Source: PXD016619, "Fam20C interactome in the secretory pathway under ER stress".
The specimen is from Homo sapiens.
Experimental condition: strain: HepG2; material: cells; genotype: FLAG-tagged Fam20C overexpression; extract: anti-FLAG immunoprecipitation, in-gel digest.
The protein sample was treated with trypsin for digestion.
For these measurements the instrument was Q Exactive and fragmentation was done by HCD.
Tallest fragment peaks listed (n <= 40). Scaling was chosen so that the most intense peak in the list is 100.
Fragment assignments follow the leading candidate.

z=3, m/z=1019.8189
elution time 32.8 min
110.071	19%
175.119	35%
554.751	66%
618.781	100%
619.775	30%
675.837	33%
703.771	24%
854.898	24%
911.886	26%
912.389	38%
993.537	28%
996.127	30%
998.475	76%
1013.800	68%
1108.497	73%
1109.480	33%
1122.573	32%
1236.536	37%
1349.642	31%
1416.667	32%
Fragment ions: 175.119 = y1 | 993.537 = y8 | 1122.573 = y9 | 675.837 = y11^2 | 854.898 = y14^2 | 1108.497 = b10 | 554.751 = b10^2 | 1236.536 = b11 | 618.781 = b11^2 | 1349.642 = b12 | 911.886 = b16^2 | 998.475 = precursor-CH4SO^3 | 1013.800 = precursor-H2O^3 | 110.071 = imm H | 912.389 = b16^2 isotope
Best hit: RPVHGESDTEQLQDDDIETTKVEM[+15.9949]LR (0.90)
Modifications: oxidation on M24
Formula: C125H205N37O50S
Mass error: -0.3 ppm
Intensity explained: 82%
Cleavages seen: 8 of 25
Protein match: Nuclear pore complex protein Nup85 (NUP85, Q9BW27)
Taxon: Homo sapiens
Observed mass: 3056.435 Da